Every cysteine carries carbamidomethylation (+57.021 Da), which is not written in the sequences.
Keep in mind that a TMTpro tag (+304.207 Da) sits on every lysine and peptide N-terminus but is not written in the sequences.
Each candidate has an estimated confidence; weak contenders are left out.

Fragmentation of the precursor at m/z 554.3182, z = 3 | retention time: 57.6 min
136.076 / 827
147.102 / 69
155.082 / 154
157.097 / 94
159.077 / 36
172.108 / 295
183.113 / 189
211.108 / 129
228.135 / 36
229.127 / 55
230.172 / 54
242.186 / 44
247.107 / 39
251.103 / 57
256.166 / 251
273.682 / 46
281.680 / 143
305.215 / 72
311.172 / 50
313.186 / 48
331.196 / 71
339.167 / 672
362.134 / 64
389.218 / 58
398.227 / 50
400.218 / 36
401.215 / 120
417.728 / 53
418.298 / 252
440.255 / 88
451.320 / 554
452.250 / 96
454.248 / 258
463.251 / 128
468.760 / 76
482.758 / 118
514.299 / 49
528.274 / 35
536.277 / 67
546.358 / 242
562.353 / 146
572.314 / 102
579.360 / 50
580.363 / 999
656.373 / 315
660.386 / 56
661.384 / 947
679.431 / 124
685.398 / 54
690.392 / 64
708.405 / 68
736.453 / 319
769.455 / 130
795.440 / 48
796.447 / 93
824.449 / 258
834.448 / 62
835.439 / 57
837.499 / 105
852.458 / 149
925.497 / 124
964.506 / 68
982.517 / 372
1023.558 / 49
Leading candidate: LQDYTGVEK, 0.99
PTMs: only the fixed ones; Formula: C62[13C]14H123N13[15N]4O23; Error: -0.1 ppm; Matched intensity: 55%; Bonds covered: 8 of 8; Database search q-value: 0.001; Protein: Titin (TTN, Q8WZ42); Order not fixed by the main ion series: none
Fragment ions:
- 136.076: immonium Y
- 157.097: int. GV
- 159.077: int. TG
- 281.680: y2-18^2+
- 305.215: whole tag
- 418.298: b1
- 451.320: y1
- 546.358: b2
- 562.353: y2-18
- 580.363: y2
- 661.384: b3
- 679.431: y3
- 736.453: y4
- 796.447: a4
- 824.449: b4
- 837.499: y5
- 925.497: b5
- 964.506: b6-18
- 982.517: b6

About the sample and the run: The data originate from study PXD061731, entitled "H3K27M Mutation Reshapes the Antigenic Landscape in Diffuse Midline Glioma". The origin of the sample is Homo sapiens. Sample conditions: strain: BT245; material: cells; genotype: H3K27M mutant (parental); health: diffuse midline glioma, H3K27-altered; treatment: untreated; medium: tumour stem medium; extract: HLA class I immunoprecipitation (W6/32). Digestion: trypsin. The mass spectrometer used was Orbitrap Exploris 480, with HCD as the fragmentation method.